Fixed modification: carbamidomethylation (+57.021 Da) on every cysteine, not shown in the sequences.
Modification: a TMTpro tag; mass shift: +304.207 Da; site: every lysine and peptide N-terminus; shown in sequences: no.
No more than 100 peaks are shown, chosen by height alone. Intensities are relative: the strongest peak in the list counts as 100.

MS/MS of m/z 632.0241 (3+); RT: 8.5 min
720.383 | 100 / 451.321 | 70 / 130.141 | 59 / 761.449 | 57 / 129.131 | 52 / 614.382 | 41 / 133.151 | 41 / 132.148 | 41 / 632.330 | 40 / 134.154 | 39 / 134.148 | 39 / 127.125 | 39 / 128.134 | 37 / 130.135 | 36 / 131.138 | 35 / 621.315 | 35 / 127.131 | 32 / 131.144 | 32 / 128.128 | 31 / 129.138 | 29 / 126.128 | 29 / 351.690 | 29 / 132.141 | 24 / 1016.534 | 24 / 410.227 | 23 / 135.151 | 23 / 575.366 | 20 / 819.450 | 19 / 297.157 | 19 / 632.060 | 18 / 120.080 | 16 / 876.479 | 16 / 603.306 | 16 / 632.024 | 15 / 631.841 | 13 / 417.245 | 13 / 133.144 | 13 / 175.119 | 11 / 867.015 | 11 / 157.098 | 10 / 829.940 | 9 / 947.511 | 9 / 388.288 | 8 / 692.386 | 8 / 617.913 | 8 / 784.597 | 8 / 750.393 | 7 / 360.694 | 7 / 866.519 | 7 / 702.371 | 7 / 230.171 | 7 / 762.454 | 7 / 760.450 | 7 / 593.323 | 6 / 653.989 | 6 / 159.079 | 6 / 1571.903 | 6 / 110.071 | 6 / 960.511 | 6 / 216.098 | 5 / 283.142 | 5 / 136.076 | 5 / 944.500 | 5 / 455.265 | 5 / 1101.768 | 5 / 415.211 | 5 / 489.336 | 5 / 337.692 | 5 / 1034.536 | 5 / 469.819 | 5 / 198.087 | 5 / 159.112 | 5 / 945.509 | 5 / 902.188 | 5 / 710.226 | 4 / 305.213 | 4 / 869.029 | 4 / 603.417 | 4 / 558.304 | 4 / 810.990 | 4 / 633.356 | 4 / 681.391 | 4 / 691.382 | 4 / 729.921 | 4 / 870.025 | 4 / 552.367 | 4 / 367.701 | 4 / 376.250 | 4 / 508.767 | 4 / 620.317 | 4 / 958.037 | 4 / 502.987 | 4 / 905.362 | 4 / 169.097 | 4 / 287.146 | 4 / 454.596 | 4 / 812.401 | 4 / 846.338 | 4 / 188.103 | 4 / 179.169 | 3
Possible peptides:
#1 DGGSVVGASVFYK, 99%
PTMs: only the fixed ones; Precursor error: +0.6 ppm; Share of listed intensity explained: 72%; Backbone bonds with an ion: 9 of 12; Neutral mass: 1893.050 Da; Stretches of unproven order: D1-S4
Labelled peaks: 120.080: Imm-F, 126.128: reporter ion, 127.125: reporter ion, 127.131: reporter ion, 128.128: reporter ion, 128.134: reporter ion, 129.131: reporter ion, 129.138: reporter ion, 130.135: reporter ion, 130.141: reporter ion, 131.138: reporter ion, 131.144: reporter ion, 132.141: reporter ion, 132.148: reporter ion, 133.144: reporter ion, 133.151: reporter ion, 134.148: reporter ion, 134.154: reporter ion, 135.151: reporter ion, 136.076: Imm-Y, 157.098: int VG, 198.087: int GAS-18, 216.098: int GAS, 305.213: whole tag, 451.321: y(1), 593.323: a(4), 603.306: b(4)-18, 614.382: y(2), 621.315: b(4), 632.024: precursor^3+, 692.386: a(5), 702.371: b(5)-18, 720.383: b(5), 761.449: y(3), 762.454: y(3) 13C, 819.450: b(6), 876.479: b(7), 947.511: b(8), 1016.534: b(9)-18, 1034.536: b(9)

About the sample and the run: The analysed material came from Homo sapiens. Experimental condition: run type: fraction series; material: spinal cord tissue; extract: high-pH reversed-phase peptide fraction; fraction: 05. Protease used: trypsin. Spectra were recorded on Orbitrap Astral using HCD fragmentation.